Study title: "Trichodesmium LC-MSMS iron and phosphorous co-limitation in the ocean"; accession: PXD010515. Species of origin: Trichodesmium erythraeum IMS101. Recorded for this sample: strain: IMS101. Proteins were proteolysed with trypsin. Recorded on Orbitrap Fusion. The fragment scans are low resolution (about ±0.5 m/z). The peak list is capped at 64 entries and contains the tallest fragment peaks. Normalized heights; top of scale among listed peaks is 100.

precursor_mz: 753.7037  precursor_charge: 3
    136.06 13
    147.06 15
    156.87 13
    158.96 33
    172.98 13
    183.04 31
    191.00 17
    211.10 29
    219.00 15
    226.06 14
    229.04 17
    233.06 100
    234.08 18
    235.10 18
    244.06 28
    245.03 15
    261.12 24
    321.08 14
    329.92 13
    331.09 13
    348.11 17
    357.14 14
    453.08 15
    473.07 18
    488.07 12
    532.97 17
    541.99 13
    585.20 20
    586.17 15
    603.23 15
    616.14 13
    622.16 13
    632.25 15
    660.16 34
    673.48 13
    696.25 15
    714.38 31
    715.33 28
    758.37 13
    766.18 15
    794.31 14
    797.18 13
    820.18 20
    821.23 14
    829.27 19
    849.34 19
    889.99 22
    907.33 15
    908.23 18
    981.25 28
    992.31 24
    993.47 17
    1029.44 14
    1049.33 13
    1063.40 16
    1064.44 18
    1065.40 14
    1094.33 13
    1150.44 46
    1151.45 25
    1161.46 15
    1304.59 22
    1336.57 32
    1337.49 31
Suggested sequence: LFSMFSPIWSAYDGHYLPK
Certainty: 0.99
Precursor mass error: +1.0 ppm | Explained intensity: 39% | Backbone bonds with an ion: 11 of 18 | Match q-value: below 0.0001 | Species: Trichodesmium erythraeum | Observed mass: 2258.089 Da
Fragment matches:
147.06 y1 +K
244.06 y2 +P
357.14 y3 +L
714.38 y6 +GHY
829.27 y7 +D
992.31 y8 +Y
1063.40 y9 +A
1150.44 y10 +S
1336.57 y11 +W
261.12 b2 +LF
348.11 b3 +S
226.06 y2-H2O
233.06 a2
136.06 immonium Y
158.96 immonium W
993.47 y8 iso1
1151.45 y10 iso1
1337.49 y11 iso1